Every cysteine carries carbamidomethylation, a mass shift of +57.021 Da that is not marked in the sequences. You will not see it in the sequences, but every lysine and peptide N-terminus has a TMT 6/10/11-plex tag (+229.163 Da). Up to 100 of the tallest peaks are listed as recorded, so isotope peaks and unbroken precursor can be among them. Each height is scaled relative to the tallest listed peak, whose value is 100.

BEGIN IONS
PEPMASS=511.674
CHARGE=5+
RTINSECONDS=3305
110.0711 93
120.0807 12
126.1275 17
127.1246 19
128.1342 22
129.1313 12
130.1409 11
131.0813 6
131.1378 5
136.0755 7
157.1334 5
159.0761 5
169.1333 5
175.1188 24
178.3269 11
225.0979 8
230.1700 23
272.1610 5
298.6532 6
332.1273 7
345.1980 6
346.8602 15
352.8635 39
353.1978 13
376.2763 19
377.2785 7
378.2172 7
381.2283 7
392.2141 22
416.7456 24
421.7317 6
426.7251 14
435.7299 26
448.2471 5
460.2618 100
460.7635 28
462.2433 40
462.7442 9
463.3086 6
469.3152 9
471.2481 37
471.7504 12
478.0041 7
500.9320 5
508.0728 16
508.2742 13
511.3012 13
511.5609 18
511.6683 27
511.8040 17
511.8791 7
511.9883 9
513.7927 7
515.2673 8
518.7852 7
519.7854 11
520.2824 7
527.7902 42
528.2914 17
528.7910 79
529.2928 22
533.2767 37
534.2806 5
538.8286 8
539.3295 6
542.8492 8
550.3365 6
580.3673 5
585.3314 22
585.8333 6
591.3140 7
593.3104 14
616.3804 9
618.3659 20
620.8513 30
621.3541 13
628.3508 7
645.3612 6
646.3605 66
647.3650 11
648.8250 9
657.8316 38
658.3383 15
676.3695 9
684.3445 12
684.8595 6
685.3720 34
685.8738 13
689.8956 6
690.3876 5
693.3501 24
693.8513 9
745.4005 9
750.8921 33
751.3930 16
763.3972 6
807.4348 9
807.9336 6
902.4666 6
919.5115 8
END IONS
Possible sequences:
1. DTSLHSALMEAIHSAGGKDR (0.99)
Modifications: only the fixed ones
Chemical formula: C102[13C]8H182N30[15N]2O35S
Calculated mass: 2553.3375 Da
Backbone bonds with an ion: 15 of 19
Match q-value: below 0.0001
Precursor neutral mass: 2553.334 Da
Order not shown by the fragments: T2-S3, G16-D19
Explained peaks:
| m/z | ion |
|---|---|
| 110.0711 | imm H |
| 126.1275 | reporter ion |
| 127.1246 | reporter ion |
| 128.1342 | reporter ion |
| 129.1313 | reporter ion |
| 130.1409 | reporter ion |
| 131.0813 | SA-CO internal |
| 131.1378 | reporter ion |
| 159.0761 | SA internal |
| 175.1188 | y1 |
| 225.0979 | HS internal |
| 230.1700 | whole tag |
| 272.1610 | SAL internal |
| 332.1273 | MEA internal |
| 345.1980 | b1 |
| 352.8635 | y8+++ |
| 353.1978 | y8+++ isotope |
| 381.2283 | y5++ |
| 392.2141 | b5++ |
| 416.7456 | y6++ |
| 426.7251 | b6-H2O++ |
| 435.7299 | b6++ |
| 460.2618 | y7++ |
| 460.7635 | y7++ isotope |
| 462.2433 | b7-H2O++ |
| 462.7442 | b7-H2O++ isotope |
| 471.2481 | b7++ |
| 471.7504 | b7++ isotope |
| 500.9320 | y12+++ |
| 508.0728 | parent-H2O^5 |
| 508.2742 | parent-NH3^5 |
| 515.2673 | b3-H2O |
| 518.7852 | b8-H2O++ |
| 519.7854 | y8-H2O++ |
| 520.2824 | y8-H2O++ isotope |
| 527.7902 | b8++ |
| 528.2914 | b8++ isotope |
| 528.7910 | y8++ |
| 529.2928 | y8++ isotope |
| 533.2767 | b3 |
| 534.2806 | b3 isotope |
| 585.3314 | y9++ |
| 585.8333 | y9++ isotope |
| 591.3140 | y15+++ |
| 593.3104 | b9++ |
| 618.3659 | a4 |
| 620.8513 | y10++ |
| 621.3541 | y10++ isotope |
| 628.3508 | b4-H2O |
| 646.3605 | b4 |
| 647.3650 | b4 isotope |
| 648.8250 | b10-H2O++ |
| 657.8316 | b10++ |
| 658.3383 | b10++ isotope |
| 676.3695 | y11-H2O++ |
| 684.3445 | b11-H2O++ |
| 685.3720 | y11++ |
| 685.8738 | y11++ isotope |
| 693.3501 | b11++ |
| 693.8513 | b11++ isotope |
| 750.8921 | y12++ |
| 751.3930 | y12++ isotope |
| 807.4348 | y13++ |
| 807.9336 | y13++ isotope |
| 919.5115 | y7 |

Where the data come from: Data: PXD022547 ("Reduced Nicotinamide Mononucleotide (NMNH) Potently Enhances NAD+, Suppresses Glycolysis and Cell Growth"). The material is from Homo sapiens. Sample conditions: material: cultured cells. Proteolytic enzyme: trypsin. The spectra come from Orbitrap Fusion Lumos, and fragmentation was by HCD.